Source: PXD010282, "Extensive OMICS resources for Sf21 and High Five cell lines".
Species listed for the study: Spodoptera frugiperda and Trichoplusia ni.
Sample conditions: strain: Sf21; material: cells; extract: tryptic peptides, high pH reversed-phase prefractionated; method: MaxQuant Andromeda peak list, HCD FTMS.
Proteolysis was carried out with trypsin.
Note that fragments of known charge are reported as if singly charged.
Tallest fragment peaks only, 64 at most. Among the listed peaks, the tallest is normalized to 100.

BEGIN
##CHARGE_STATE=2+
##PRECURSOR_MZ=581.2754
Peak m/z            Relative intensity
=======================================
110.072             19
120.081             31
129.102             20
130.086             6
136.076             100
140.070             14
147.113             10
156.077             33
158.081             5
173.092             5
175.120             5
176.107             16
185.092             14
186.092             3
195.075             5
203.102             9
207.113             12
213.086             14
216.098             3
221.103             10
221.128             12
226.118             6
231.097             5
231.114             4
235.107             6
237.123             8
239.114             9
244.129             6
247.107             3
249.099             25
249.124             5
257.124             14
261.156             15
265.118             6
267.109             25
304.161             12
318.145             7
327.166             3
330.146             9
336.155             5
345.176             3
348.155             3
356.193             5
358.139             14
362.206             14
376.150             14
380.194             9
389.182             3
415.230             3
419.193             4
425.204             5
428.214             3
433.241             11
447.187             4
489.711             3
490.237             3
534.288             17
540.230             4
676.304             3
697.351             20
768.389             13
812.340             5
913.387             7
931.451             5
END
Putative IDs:
1. ETYAYTATNK - confident
Modifications: none
Matched intensity: 43%
Cleavages seen: 8 of 9
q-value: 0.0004
Precursor neutral mass: 1160.536 Da
Peak annotations: 129.102 is y1-H2O; 130.086 is y1-NH3; 136.076 is immonium Y; 147.113 is y1; 203.102 is a2; 213.086 is b2-H2O; 231.097 is b2; 244.129 is y2-NH3; 261.156 is y2; 318.145 is internal TYA-H2O; 336.155 is internal TYA; 345.176 is y3-NH3; 362.206 is y3; 376.150 is b3-H2O; 415.230 is y4-H2O; 433.241 is y4; 447.187 is b4-H2O; 534.288 is y5; 697.351 is y6; 768.389 is y7; 931.451 is y8